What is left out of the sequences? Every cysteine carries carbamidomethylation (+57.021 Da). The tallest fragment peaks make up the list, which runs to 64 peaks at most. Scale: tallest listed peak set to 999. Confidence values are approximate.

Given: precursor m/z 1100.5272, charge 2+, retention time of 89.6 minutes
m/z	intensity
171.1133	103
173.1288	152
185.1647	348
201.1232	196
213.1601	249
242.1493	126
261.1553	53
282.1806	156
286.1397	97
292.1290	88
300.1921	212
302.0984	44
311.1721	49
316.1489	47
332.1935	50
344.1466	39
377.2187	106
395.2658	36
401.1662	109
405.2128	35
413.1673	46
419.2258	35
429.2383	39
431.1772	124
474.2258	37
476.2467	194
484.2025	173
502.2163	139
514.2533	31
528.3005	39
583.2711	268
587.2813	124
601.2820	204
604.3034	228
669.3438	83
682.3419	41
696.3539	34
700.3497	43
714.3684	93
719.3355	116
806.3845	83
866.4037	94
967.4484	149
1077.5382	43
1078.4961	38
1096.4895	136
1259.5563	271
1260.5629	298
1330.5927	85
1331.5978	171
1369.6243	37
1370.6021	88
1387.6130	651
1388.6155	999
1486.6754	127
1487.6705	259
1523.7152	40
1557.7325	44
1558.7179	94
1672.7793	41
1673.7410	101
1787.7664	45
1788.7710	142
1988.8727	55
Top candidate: VISLDDAVGAYETFDQGSANK
Chance of being right: 99%
Elemental formula: C95H146N24O36 | Mass error: +3.0 ppm | Explained intensity: 70% | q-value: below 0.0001
Fragment matches: 261.1553 -> y2, 332.1935 -> y3, 419.2258 -> y4, 476.2467 -> y5, 604.3034 -> y6, 719.3355 -> y7, 866.4037 -> y8, 967.4484 -> y9, 1096.4895 -> y10, 1259.5563 -> y11, 1330.5927 -> y12, 1387.6130 -> y13, 1486.6754 -> y14, 1557.7325 -> y15, 1787.7664 -> y17, 213.1601 -> b2, 300.1921 -> b3, 528.3005 -> b5, 714.3684 -> b7, 587.2813 -> y6-NH3, 282.1806 -> b3-H2O, 395.2658 -> b4-H2O, 696.3539 -> b7-H2O, 185.1647 -> a2, 171.1133 -> internal-AV, 173.1288 -> internal-IS-CO, 201.1232 -> internal-IS, 286.1397 -> internal-DAV, 292.1290 -> internal-GAY, 302.0984 -> internal-DDA, 316.1489 -> internal-SLD, 344.1466 -> internal-LDD, 401.1662 -> internal-DDAV, 429.2383 -> internal-ISLD, 431.1772 -> internal-SLDD, 1260.5629 -> y11 13C, 1388.6155 -> y13 13C

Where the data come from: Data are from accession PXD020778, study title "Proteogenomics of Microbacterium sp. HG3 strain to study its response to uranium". Taxon: Microbacterium sp. The sample: strain: HG3. The proteins underwent trypsin digestion. The peptides were measured on Q Exactive HF.